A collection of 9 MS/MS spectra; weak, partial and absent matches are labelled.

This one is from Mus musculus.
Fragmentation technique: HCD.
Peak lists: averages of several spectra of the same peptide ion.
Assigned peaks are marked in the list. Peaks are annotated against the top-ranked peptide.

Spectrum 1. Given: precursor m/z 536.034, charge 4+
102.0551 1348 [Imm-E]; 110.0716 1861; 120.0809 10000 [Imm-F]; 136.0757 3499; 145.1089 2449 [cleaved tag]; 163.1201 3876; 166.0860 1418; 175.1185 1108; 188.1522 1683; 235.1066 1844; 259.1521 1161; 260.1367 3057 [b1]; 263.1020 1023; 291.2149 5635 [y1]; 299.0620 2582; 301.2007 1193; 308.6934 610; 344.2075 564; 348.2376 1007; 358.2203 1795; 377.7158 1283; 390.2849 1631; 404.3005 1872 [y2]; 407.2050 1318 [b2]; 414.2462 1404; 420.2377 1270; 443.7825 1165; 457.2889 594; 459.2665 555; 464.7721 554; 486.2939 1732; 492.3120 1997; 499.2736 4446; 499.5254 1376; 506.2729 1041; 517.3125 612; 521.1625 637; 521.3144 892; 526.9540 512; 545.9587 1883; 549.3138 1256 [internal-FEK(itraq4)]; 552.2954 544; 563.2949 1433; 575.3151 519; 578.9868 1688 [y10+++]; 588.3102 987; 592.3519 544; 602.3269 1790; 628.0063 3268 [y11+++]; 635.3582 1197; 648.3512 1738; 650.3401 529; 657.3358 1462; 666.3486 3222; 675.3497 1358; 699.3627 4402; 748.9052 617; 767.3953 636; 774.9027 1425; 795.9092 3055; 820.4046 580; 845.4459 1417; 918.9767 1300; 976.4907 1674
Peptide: (itraq4)-DFS(ph)K(itraq4)NFEK(itraq4)NDIK(itraq4), probability 90%
Modified residues: an iTRAQ 4-plex tag on the N-terminus, phosphorylation on S3, an iTRAQ 4-plex tag on K4, an iTRAQ 4-plex tag on K8 and an iTRAQ 4-plex tag on K12 | Monoisotopic mass: 2140.1053 Da | From protein: Histone-lysine N-methyltransferase SETD2 (Setd2, E9Q5F9)

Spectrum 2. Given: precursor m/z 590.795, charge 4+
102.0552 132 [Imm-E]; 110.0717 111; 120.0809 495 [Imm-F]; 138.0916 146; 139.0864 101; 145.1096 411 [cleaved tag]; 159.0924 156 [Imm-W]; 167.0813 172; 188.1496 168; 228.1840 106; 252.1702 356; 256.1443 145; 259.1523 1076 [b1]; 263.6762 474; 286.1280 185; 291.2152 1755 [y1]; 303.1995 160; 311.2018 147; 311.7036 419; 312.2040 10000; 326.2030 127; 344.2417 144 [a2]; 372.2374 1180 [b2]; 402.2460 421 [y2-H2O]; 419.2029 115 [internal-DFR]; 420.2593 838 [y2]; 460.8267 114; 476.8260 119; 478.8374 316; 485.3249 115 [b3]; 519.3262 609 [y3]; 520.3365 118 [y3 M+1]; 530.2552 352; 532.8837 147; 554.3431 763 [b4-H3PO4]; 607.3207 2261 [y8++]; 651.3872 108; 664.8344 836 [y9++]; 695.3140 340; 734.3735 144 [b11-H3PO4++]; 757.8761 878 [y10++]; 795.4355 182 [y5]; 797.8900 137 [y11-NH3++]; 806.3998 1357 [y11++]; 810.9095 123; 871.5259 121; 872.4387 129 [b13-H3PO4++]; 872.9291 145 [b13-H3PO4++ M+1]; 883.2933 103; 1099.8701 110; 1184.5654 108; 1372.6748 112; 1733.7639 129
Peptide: (itraq4)-NIIS(ph)PPWDFRDFEVEK(itraq4), probability 99%
Modified residues: an iTRAQ 4-plex tag on the N-terminus, phosphorylation on S4 and an iTRAQ 4-plex tag on K16 | Monoisotopic mass: 2359.1493 Da | From protein: Cell division cycle protein 16 homolog (Cdc16, Q8R349)

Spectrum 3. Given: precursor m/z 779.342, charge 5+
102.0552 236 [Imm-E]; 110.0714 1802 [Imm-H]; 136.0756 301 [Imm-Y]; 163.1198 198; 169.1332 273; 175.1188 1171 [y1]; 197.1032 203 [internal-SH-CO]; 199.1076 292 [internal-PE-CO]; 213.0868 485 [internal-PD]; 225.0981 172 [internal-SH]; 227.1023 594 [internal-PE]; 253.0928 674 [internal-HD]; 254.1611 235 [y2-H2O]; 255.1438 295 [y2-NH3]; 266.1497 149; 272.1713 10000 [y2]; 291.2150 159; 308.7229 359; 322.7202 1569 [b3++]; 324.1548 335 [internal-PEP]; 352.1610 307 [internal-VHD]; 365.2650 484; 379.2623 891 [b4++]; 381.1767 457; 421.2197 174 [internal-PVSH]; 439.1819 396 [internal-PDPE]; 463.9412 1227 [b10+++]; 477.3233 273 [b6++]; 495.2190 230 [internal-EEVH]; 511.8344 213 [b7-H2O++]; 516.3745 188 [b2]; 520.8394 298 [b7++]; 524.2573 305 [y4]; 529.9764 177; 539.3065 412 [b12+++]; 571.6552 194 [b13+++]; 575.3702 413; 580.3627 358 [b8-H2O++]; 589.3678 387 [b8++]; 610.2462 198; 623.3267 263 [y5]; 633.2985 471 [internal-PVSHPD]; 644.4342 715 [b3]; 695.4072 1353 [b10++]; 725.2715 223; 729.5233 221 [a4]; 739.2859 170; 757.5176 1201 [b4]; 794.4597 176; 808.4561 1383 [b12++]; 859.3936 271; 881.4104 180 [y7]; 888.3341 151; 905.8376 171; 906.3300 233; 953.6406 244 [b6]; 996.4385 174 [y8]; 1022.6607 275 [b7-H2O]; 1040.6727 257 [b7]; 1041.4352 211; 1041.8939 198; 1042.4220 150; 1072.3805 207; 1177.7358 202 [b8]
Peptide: (itraq4)-K(itraq4)VQIPVSHPDPEPVS(ph)DNEDDS(ph)YDEEVHDPR, probability 65%; (itraq4)-K(itraq4)VQIPVSHPDPEPVS(ph)DNEDDSY(ph)DEEVHDPR, probability 20%; (itraq4)-K(itraq4)VQIPVSHPDPEPVSDNEDDS(ph)Y(ph)DEEVHDPR, probability 10%
The doubt is over which residue is modified.
From protein: Tight junction protein 1 (Tjp1, P39447)

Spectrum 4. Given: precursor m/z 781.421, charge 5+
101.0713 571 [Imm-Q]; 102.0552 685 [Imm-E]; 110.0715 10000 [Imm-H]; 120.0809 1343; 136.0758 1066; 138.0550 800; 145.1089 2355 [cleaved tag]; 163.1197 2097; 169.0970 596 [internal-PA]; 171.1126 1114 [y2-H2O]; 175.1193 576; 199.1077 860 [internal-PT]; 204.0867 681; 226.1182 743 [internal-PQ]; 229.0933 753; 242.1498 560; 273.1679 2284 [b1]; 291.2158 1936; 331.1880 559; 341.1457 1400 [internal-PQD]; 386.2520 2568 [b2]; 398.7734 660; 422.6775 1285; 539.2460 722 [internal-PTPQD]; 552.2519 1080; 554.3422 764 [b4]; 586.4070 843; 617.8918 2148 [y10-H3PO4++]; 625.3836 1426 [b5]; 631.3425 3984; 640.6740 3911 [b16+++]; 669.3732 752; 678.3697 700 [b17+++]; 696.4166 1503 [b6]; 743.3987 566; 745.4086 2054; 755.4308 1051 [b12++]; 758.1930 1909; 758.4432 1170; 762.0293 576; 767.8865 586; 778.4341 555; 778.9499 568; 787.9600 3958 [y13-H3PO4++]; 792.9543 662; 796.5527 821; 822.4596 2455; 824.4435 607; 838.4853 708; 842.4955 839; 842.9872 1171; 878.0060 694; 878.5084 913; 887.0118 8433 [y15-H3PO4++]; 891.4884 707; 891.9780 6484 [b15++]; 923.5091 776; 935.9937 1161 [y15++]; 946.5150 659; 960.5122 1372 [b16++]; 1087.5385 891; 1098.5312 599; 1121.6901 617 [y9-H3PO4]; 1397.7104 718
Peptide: (itraq4)-QLPAAAPDK(itraq4)TEVTGDHIPTPQDLPQRK(itraq4)PS(ph)LVA, probability 90%
Modified residues: an iTRAQ 4-plex tag on the N-terminus, an iTRAQ 4-plex tag on K9, an iTRAQ 4-plex tag on K27 and phosphorylation on S29 | Monoisotopic mass: 3902.0668 Da | From protein: cAMP-regulated phosphoprotein 19 (Arpp19, P56212)

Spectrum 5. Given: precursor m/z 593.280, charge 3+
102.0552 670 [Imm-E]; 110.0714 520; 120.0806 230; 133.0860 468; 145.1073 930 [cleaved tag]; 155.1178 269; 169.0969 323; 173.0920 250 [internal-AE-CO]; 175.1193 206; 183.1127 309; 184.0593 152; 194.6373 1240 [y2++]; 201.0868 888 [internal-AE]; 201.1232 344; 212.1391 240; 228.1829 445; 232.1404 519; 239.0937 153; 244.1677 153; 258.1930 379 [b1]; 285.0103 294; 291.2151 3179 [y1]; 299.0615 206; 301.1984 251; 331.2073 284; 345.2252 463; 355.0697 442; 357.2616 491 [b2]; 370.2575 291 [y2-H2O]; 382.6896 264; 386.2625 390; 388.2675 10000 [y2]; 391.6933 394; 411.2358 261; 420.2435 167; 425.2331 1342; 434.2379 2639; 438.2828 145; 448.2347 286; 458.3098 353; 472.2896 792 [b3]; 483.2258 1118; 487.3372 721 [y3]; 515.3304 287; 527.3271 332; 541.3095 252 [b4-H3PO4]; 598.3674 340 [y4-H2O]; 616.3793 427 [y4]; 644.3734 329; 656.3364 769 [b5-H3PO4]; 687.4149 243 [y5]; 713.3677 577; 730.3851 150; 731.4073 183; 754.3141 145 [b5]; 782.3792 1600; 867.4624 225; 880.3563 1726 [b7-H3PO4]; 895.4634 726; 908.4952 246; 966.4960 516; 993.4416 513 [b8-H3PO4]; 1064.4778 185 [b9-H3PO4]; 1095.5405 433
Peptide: (itraq4)-LVDS(ph)DGS(ph)LAEVPK(itraq4), probability 99%
Modified residues: an iTRAQ 4-plex tag on the N-terminus, phosphorylation on S4, phosphorylation on S7 and an iTRAQ 4-plex tag on K13 | Monoisotopic mass: 1776.8191 Da | From protein: Metalloreductase STEAP3 (Steap3, Q8CI59)

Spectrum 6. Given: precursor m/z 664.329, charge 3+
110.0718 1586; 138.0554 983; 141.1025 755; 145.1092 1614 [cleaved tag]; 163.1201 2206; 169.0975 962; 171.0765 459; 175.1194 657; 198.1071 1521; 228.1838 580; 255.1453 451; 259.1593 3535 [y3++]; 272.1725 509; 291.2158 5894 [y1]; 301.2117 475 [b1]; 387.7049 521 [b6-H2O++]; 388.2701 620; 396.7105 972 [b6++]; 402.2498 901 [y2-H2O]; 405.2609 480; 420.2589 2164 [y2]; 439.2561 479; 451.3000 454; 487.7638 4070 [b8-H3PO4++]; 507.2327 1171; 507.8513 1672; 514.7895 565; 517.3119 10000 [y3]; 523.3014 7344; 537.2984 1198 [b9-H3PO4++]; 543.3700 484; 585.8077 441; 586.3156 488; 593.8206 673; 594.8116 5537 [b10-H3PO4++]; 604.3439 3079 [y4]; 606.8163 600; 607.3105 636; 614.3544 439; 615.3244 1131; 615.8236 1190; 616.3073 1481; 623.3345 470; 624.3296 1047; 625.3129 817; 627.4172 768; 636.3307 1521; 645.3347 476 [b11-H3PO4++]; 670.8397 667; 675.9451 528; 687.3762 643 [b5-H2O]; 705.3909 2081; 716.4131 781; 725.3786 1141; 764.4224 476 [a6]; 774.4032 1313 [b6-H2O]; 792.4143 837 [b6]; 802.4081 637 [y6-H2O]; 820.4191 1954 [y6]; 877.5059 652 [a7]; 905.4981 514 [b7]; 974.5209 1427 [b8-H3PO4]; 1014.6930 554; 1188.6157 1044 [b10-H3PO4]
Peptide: (itraq4)-RPYGSSLS(ph)VDTSPEK(itraq4), probability 70%; (itraq4)-RPYGS(ph)SLSVDTSPEK(itraq4), probability 30%
The doubt is over which residue is modified.
From protein: USP6 N-terminal-like protein (Usp6nl, Q80XC3)

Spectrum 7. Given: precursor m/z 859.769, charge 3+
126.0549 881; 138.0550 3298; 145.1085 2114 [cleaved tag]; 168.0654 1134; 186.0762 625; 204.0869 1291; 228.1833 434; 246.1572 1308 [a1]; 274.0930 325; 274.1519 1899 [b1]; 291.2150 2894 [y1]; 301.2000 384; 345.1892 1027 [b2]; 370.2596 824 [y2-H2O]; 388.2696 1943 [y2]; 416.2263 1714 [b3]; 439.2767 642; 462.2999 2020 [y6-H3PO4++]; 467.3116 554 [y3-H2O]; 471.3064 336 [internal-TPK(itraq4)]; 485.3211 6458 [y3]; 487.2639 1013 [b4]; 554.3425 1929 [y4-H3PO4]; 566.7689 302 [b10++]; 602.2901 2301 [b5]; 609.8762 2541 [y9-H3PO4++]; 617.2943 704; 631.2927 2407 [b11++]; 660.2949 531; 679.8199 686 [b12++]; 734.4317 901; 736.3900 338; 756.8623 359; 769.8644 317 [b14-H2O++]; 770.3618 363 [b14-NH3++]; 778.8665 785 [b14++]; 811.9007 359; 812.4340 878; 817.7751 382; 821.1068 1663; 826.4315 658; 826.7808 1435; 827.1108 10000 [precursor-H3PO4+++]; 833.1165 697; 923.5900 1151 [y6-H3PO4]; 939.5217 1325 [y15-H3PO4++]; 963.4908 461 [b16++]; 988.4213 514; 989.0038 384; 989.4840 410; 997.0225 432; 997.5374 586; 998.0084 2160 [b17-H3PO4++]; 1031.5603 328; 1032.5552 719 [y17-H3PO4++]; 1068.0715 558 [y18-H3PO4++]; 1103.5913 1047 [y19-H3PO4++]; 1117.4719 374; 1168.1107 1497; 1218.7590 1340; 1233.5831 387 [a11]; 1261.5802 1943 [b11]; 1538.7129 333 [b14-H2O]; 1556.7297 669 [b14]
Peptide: (itraq4)-EAAADTSGREEPPTPK(itraq4)S(ph)PPK(itraq4), probability 99%
Modified residues: an iTRAQ 4-plex tag on the N-terminus, an iTRAQ 4-plex tag on K16, phosphorylation on S17 and an iTRAQ 4-plex tag on K20 | Monoisotopic mass: 2576.2849 Da | From protein: Formin-like protein 1 (Fmnl1, Q9JL26)

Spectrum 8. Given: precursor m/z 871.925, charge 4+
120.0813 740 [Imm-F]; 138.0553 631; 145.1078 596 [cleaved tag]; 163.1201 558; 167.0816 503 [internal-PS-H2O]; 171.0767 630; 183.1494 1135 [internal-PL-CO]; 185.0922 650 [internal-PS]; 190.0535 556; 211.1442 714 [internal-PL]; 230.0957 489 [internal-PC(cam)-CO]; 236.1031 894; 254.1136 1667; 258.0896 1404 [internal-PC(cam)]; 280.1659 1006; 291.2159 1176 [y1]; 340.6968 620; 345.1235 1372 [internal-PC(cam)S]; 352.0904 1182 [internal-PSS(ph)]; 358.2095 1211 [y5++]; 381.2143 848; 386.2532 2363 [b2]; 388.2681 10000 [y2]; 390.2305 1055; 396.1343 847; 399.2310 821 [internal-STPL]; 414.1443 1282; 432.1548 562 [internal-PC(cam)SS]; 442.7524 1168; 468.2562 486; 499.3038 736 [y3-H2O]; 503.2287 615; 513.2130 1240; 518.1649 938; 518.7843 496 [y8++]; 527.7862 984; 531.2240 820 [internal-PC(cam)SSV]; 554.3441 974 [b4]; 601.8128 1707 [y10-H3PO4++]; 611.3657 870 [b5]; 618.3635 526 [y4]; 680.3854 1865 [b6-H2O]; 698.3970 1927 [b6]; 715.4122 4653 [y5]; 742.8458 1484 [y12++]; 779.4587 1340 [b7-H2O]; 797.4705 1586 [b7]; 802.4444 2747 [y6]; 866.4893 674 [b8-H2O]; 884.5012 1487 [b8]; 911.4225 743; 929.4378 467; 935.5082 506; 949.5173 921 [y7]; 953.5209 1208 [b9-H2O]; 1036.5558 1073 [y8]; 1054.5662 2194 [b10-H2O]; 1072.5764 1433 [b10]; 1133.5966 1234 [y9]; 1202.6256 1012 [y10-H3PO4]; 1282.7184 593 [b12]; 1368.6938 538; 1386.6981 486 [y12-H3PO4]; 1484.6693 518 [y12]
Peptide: (itraq4)-LQPAGSVSSTPLSTPC(cam)SSVPSS(ph)PSFSPTEPK(itraq4), probability 95%
Modified residues: an iTRAQ 4-plex tag on the N-terminus, carbamidomethylation on C16, phosphorylation on S22 and an iTRAQ 4-plex tag on K31 | Monoisotopic mass: 3483.6724 Da | From protein: Transcription factor MafB (Mafb, P54841)

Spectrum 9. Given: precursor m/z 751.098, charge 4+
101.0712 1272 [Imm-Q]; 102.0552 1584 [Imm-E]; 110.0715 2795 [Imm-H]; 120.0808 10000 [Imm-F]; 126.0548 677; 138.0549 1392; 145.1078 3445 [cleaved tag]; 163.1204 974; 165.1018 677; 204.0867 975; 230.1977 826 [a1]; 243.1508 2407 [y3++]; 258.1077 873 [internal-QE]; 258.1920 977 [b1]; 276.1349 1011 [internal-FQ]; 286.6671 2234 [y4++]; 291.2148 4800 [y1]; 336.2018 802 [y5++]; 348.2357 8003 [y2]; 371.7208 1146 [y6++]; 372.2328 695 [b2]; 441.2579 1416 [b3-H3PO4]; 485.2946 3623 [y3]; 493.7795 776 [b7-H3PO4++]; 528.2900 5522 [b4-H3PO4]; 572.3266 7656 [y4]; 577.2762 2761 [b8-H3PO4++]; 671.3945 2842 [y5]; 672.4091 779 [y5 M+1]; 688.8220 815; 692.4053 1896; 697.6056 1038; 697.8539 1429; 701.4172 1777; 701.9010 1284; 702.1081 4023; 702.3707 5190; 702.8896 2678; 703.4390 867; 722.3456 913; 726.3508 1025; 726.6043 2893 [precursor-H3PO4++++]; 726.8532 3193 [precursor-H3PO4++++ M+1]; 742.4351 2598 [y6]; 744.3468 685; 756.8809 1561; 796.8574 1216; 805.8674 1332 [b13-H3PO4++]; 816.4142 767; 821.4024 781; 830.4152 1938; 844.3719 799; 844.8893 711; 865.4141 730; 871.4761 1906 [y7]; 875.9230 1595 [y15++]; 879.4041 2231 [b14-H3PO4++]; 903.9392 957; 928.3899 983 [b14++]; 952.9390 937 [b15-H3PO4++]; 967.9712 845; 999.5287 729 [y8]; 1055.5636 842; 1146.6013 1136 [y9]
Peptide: (itraq4)-INS(ph)SGK(itraq4)ES(ph)PGSSEFFQEAVSHGK(itraq4), probability 85%; (itraq4)-INSS(ph)GK(itraq4)ES(ph)PGSSEFFQEAVSHGK(itraq4), probability 10%
The doubt is over which residue is modified.
Modified residues: an iTRAQ 4-plex tag on the N-terminus, phosphorylation on S3, an iTRAQ 4-plex tag on K6, phosphorylation on S8 and an iTRAQ 4-plex tag on K23 | Monoisotopic mass: 3000.3633 Da | From protein: Mesoderm induction early response protein 1 (Mier1, Q5UAK0)